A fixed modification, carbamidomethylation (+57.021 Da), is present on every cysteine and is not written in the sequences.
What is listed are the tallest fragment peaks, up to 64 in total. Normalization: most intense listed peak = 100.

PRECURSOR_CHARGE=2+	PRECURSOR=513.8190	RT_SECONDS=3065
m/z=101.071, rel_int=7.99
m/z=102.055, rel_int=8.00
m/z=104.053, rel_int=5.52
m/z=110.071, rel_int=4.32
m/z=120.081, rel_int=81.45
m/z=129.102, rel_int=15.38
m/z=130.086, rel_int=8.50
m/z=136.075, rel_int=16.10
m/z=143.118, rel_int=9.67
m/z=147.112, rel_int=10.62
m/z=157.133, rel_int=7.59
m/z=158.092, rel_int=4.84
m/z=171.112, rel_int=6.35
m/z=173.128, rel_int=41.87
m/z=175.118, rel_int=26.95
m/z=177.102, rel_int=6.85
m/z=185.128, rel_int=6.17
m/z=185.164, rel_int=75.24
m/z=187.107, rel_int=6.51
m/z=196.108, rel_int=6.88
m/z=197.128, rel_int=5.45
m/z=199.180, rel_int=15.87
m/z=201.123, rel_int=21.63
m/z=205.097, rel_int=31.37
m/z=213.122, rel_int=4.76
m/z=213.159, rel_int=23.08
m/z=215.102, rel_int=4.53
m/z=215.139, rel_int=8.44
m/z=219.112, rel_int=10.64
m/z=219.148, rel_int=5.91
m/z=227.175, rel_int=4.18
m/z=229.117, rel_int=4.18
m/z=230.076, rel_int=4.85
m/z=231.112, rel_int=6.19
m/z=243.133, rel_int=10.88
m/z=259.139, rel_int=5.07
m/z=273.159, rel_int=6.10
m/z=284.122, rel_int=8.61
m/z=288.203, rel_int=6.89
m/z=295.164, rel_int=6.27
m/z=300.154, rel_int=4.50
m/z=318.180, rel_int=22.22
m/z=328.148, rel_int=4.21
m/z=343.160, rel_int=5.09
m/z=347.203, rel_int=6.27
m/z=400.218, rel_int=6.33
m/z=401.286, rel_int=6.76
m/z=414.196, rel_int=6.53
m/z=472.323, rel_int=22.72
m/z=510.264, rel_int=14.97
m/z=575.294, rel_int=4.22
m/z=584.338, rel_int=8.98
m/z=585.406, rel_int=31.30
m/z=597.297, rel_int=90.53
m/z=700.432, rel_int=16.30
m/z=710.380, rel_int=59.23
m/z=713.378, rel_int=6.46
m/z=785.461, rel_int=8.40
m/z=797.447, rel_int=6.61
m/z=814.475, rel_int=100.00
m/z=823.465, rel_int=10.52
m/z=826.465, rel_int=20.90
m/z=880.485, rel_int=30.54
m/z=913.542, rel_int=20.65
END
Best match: IVNDIALLR
Probability: 99%
Calculated mass: 1025.6233 Da
Share of listed intensity explained: 34%
Backbone bonds with an ion: 8 of 8
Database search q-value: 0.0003
Protein: Chymotrypsin-like protease CTRL-1 (LOC116307728, A0A6P8J2T7)
Precursor neutral mass: 1025.623 Da
Order not fixed by the main ion series: none
Explained peaks: 158.092 = y1-NH3 | 175.118 = y1 | 185.164 = a2 | 213.159 = b2 | 288.203 = y2 | 300.154 = internal DIA | 343.160 = internal NDI | 401.286 = y3 | 414.196 = internal NDIA | 472.323 = y4 | 585.406 = y5 | 700.432 = y6 | 797.447 = y7-NH3 | 814.475 = y7 | 913.542 = y8

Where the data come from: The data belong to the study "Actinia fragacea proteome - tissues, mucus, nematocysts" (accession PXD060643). The sample under study is from Actinia fragacea. Experimental condition: material: nematocysts; extract: SDT buffer protein extract, trypsin digest. Enzymatic digestion was performed using trypsin. Source instrument: Q Exactive HF.